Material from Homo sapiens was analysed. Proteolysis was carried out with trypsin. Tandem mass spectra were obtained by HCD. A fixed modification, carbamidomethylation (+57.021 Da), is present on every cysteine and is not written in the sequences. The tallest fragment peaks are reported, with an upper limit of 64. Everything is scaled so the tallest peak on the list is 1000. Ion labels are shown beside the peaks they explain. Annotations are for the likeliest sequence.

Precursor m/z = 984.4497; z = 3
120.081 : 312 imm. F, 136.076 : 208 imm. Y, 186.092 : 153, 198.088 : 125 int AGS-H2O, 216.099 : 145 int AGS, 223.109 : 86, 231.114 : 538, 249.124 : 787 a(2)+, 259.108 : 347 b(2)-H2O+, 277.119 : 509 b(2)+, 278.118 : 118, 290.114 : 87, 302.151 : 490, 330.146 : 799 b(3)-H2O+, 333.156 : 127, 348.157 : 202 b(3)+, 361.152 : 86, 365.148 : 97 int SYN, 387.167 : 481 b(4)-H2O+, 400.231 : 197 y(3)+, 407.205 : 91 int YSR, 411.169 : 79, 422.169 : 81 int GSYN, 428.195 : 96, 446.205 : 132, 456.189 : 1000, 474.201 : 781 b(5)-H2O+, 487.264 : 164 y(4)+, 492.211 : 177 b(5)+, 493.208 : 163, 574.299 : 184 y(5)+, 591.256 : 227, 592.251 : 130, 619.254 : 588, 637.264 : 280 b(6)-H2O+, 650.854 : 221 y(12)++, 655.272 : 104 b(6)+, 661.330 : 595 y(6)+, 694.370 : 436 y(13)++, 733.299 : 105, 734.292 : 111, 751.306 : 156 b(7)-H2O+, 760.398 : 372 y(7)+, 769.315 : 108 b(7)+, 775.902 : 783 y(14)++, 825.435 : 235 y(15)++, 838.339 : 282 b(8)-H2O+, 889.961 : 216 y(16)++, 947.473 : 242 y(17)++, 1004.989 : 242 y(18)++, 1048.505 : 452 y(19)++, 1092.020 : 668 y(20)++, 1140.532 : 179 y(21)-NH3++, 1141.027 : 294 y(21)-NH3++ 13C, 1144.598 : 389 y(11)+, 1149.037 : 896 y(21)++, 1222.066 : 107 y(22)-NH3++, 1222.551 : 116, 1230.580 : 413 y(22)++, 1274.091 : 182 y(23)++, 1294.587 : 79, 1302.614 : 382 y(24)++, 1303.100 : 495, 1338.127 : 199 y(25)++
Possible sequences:
1) EFAGSYNSSDDEVYSRPSSLVSSSPQR	0.99
Chemical formula: C124H187N35O49; Calculated mass: 2950.3217 Da; Mass error: +1.9 ppm; Protein match: TBC1 domain family member 9 (TBC1D9, Q6ZT07); Residues: 411-437; Observed mass: 2950.327 Da; Stretches of unproven order: E1-F2, P17-L20, P25-R27